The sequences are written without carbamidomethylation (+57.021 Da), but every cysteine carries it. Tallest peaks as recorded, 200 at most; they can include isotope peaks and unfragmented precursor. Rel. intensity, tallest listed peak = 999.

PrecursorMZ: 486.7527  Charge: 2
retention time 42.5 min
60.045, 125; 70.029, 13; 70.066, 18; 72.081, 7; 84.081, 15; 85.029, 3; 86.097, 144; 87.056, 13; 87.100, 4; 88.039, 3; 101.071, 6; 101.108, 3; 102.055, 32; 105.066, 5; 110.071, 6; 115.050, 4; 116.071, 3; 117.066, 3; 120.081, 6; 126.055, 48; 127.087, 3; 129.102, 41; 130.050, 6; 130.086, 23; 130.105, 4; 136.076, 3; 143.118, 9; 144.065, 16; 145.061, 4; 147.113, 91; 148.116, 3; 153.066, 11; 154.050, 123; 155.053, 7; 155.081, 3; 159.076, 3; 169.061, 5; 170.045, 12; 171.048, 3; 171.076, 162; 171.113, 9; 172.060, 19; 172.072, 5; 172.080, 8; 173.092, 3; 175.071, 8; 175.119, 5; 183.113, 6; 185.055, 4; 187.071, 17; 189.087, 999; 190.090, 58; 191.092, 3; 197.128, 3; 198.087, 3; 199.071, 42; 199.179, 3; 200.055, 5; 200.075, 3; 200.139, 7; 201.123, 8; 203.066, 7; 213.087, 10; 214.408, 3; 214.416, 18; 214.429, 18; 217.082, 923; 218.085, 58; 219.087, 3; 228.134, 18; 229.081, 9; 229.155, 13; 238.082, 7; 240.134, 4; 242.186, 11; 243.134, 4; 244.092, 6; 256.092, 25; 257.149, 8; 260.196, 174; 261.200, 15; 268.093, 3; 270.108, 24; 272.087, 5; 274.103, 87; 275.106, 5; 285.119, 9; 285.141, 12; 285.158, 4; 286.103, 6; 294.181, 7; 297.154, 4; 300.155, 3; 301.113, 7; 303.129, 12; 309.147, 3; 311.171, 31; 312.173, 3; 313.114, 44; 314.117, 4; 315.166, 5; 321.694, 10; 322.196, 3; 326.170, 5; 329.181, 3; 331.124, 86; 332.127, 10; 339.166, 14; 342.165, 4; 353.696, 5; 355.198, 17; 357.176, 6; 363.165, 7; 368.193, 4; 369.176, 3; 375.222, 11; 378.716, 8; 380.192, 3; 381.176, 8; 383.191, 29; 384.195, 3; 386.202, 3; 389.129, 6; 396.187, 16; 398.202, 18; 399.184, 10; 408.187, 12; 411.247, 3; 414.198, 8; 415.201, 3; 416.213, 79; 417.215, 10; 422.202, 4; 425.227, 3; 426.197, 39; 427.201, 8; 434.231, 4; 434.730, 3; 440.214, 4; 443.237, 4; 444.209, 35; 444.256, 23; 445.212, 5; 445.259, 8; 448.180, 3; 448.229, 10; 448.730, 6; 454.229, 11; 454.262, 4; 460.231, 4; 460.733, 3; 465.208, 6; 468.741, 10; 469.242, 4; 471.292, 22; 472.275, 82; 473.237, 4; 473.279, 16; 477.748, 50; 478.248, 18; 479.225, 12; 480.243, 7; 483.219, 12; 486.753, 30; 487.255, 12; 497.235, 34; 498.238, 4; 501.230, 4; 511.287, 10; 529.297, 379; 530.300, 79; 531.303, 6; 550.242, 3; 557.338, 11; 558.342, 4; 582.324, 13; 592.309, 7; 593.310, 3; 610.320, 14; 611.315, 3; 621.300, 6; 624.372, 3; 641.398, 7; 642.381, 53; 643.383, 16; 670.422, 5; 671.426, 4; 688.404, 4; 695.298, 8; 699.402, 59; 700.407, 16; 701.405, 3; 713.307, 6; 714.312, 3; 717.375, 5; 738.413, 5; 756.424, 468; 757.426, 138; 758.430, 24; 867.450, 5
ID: SEGGLGPDLK
Match probability: 0.99
Mods: none
Monoisotopic mass: 971.4924 Da
Precursor mass error: -1.6 ppm
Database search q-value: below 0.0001
Protein: Peroxiredoxin (Alkyl hydroperoxide reductase subunit C) (CNAG_03482, J9VQF1)
Protein positions: 93-102
Species: Cryptococcus neoformans
Explained peaks: {"60.045": "a1", "70.066": "imm(P)", "84.081": "imm(K-NH3)", "86.097": "imm(L/I)", "87.056": "int(GG-CO)", "87.100": "imm(L/I) isotope", "88.039": "imm(D)", "101.108": "imm(K)", "102.055": "imm(E)", "115.050": "int(GG)", "127.087": "int(GP-CO)", "129.102": "y1-H2O", "130.086": "y1-NH3", "130.105": "y1-H2O isotope", "143.118": "int(GL-CO)", "147.113": "y1", "148.116": "y1 isotope", "155.081": "int(GP)", "159.076": "int(EG-CO)", "169.061": "int(EG-H2O)", "171.113": "int(GL)", "187.071": "int(EG)", "189.087": "a2", "190.090": "a2 isotope", "191.092": "a2 2nd isotope", "199.071": "b2-H2O", "200.075": "b2-H2O isotope", "213.087": "int(PD)", "217.082": "b2", "218.085": "b2 isotope", "219.087": "b2 2nd isotope", "228.134": "int(GGL)", "242.186": "y2-H2O", "244.092": "int(EGG)", "256.092": "b3-H2O", "260.196": "y2", "261.200": "y2 isotope", "270.108": "int(GPD)", "274.103": "b3", "275.106": "b3 isotope", "303.129": "a4", "313.114": "b4-H2O", "314.117": "b4-H2O isotope", "321.694": "y6^2+", "322.196": "y6^2+ isotope", "326.170": "int(PDL)", "331.124": "b4", "332.127": "b4 isotope", "357.176": "int(EGGL)", "375.222": "y3", "378.716": "y8^2+", "383.191": "int(LGPD)", "384.195": "int(LGPD) isotope", "416.213": "a5", "417.215": "a5 isotope", "426.197": "b5-H2O", "427.201": "b5-H2O isotope", "434.231": "y9-H2O^2+", "434.730": "y9-H2O^2+ isotope", "443.237": "y9^2+", "444.209": "b5", "445.212": "b5 isotope", "454.262": "y4-H2O", "472.275": "y4", "473.237": "a6", "473.279": "y4 isotope", "477.748": "parent-H2O^2+", "478.248": "parent-H2O^2+ isotope", "483.219": "b6-H2O", "486.753": "parent^2+", "487.255": "parent^2+ isotope", "501.230": "b6", "511.287": "y5-H2O", "529.297": "y5", "530.300": "y5 isotope", "531.303": "y5 2nd isotope", "624.372": "y6-H2O", "642.381": "y6", "643.383": "y6 isotope", "695.298": "b8-H2O", "699.402": "y7", "700.407": "y7 isotope", "701.405": "y7 2nd isotope", "713.307": "b8", "714.312": "b8 isotope", "738.413": "y8-H2O", "756.424": "y8", "757.426": "y8 isotope", "758.430": "y8 2nd isotope", "867.450": "y9-H2O"}

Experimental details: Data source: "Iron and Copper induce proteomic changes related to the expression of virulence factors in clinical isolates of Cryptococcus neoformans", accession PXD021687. The material is from Cryptococcus neoformans VNI. The study asks how combined iron and copper exposure changes the cytoplasmic proteome of two clinical isolates of Cryptococcus neoformans var. grubii VNI with high and low pathogenicity. Each isolate was grown in minimal medium with or without 50 µM iron plus 500 µM copper, in four biological replicates, and the conditions were compared by label-free quantitative proteomics. The sample: strain: clinical isolate 2807 (VNI); material: cytoplasmic protein extract of yeast cells; medium: minimal medium. Enzyme used for proteolysis: trypsin. The instrument in this experiment was Q Exactive HF.